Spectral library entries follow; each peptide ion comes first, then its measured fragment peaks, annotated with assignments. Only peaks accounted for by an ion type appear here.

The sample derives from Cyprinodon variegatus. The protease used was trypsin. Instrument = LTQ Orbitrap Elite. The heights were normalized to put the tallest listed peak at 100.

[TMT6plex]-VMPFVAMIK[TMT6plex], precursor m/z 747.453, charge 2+
#1 230.170;100 tag ion
#2 301.244;42 a1+
#3 329.239;69 b1+
#4 344.198;11 PFV internal
#5 376.169;7 MPF internal
#6 376.276;31 y1+
#7 415.234;9 PFVA internal
#8 432.285;6 a2+
#9 460.279;39 b2+
#10 489.358;14 y2+
#11 546.273;11 PFVAM internal
#12 557.334;7 b3+
#13 620.401;15 y3+
#14 676.406;5 a4+
#15 691.437;11 y4+
#16 704.398;16 b4+
#17 790.506;5 y5+
#18 803.469;8 b5+
#19 874.500;11 b6+
#20 937.574;6 y6+
#21 1034.626;10 y7+
Confidence in the match: 99%

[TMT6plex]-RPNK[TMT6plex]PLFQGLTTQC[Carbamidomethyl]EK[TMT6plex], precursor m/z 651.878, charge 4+
#1 230.170;17 tag ion
#2 376.276;18 y1+
#3 388.203;5 y4-H2O++
#4 437.949;5 b7+++
#5 505.318;14 y2+
#6 665.349;31 y3+
#7 776.381;11 y4-NH3+
#8 793.408;12 y4+
#9 805.501;9 b10++
#10 847.021;5 b11-H2O++
#11 937.602;6 b4-NH3+
#12 1164.766;11 b6+
#13 1311.831;20 b7+
#14 1411.895;10 a8+
#15 1439.885;30 b8+
#16 1479.877;19 b9-NH3+
#17 1496.909;100 b9+
#18 1582.000;18 a10+
#19 1609.998;8 b10+
Confidence in the match: 99%

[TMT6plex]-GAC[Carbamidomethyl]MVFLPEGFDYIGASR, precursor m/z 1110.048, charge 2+
#1 136.076;13 Y immonium
#2 175.119;21 y1+
#3 227.102;13 PE internal
#4 230.170;26 tag ion
#5 245.125;16 y2-NH3+
#6 259.196;15 a1+
#7 287.192;30 b1+
#8 320.124;10 GFD internal
#9 330.233;22 a2+
#10 358.230;23 b2+
#11 390.209;11 y4+
#12 431.193;11 PEGF internal
#13 490.265;28 a3+
#14 518.259;66 b3+
#15 546.219;34 PEGFD internal
#16 621.307;26 a4+
#17 649.299;77 b4+
#18 666.357;100 y6+
#19 709.281;13 PEGFDY internal
#20 720.374;31 a5+
#21 748.368;74 b5+
#22 867.437;23 a6+
#23 895.437;57 b6+
#24 985.468;16 y9+
#25 1008.513;18 b7+
#26 1211.564;37 y11+
#27 1471.712;25 y13+
#28 1861.847;13 y16+
Confidence in the match: 99%

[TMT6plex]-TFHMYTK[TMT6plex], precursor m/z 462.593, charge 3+
#1 104.053;11 M immonium
#2 110.071;100 H immonium
#3 120.081;5 F immonium
#4 136.076;11 Y immonium
#5 230.170;55 tag ion
#6 303.223;8 a1+
#7 331.218;36 b1+
#8 376.276;25 y1+
#9 450.292;23 a2+
#10 477.323;51 y2+
#11 478.286;68 b2+
#12 587.350;35 a3+
#13 615.346;34 b3+
#14 640.386;19 y3+
#15 771.426;6 y4+
Confidence in the match: 99%